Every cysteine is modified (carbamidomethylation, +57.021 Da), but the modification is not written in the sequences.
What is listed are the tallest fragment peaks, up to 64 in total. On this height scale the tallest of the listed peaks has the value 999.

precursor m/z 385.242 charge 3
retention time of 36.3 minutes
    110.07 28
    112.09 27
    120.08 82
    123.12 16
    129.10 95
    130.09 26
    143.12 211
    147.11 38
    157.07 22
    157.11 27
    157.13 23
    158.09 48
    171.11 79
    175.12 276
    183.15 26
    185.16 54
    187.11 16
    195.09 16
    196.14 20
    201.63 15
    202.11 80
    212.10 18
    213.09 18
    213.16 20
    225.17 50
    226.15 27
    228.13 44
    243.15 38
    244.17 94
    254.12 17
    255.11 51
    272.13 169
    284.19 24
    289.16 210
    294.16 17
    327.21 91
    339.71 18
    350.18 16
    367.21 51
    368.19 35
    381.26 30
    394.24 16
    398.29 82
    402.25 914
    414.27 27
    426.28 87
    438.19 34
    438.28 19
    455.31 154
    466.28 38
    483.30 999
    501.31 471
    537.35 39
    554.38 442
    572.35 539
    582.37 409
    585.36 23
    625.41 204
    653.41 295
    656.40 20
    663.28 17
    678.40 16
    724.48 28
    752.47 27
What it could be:
#1 RIGVGVAVLNR: near certain, 99%
Mods: none
Formula: C50H92N18O13
Protein match: Kelch-like ECH-associated protein 1 (KEAP1, Q14145)
Position in protein: 460-470
Protein's organism: Homo sapiens
Observed mass: 1152.704 Da
Residues whose order the peaks leave open: R1-G3
Ion assignments: 483.30: b5+, 402.25: y3+, 572.35: y5+, 501.31: y4+, 554.38: a6+, 582.37: b6+, 653.41: b7+, 175.12: y1+, 143.12: internal-IG-CO, 289.16: y2+, 625.41: a7+, 272.13: y2-NH3+, 455.31: a5+, 327.21: b3+, 426.28: b4+, 398.29: a4+, 171.11: internal-IG, 185.16: internal-VL-CO, 158.09: y1-NH3+, 228.13: internal-LN, 466.28: b5-NH3+, 724.48: a8+, 752.47: b8+, 157.11: y1-H2O+, 112.09: imm(R-NH3), 213.16: internal-VL, 201.63: y3++

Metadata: The sample is from Homo sapiens. The proteins underwent trypsin digestion. Fragmentation | HCD.